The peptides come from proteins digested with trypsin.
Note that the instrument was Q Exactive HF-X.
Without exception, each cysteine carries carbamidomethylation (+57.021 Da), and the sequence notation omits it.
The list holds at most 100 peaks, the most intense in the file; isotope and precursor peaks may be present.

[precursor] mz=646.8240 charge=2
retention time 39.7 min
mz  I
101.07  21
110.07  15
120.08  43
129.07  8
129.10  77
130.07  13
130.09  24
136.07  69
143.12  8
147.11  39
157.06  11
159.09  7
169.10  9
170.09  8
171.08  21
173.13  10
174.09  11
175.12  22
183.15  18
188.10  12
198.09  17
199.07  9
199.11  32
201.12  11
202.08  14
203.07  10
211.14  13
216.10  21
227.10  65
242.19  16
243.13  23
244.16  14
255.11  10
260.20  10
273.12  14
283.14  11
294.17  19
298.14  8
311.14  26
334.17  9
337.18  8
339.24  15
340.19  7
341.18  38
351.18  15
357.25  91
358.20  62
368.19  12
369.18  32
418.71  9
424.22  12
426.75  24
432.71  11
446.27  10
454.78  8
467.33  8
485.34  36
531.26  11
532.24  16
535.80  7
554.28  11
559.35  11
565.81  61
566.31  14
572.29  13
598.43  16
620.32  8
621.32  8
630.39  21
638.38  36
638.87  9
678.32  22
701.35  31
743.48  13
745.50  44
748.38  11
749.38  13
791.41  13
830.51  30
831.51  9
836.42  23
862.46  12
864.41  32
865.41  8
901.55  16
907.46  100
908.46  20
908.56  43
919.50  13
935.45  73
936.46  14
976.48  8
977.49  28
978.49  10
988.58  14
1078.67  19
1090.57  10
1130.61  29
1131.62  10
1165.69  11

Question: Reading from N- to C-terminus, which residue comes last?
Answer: Residue: leucine or isoleucine (L/I).

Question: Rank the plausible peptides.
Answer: RHPYFYAPEL (98%)

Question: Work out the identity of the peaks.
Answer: [(110.07, "immonium H"), (120.08, "immonium F"), (136.07, "immonium Y"), (243.13, "y2-H2O"), (294.17, "b2"), (298.14, "int APE"), (340.19, "y3-H2O"), (351.18, "b5²⁺"), (358.20, "y3"), (432.71, "b6²⁺"), (554.28, "b4"), (701.35, "b5"), (836.42, "a6"), (864.41, "b6"), (865.41, "b6+i"), (907.46, "a7"), (908.46, "a7+i"), (935.45, "b7"), (936.46, "b7+i")]

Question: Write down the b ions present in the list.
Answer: b2, b4, b5, b6 and b7.

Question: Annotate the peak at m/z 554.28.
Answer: At m/z 554.28: b4, corresponding to the first 4 residues (RHPY), charge 1+.

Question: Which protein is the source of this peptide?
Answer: Albumin (ALB, P02768, Homo sapiens), residues 169 to 178; number of other genes with the same peptide: 1.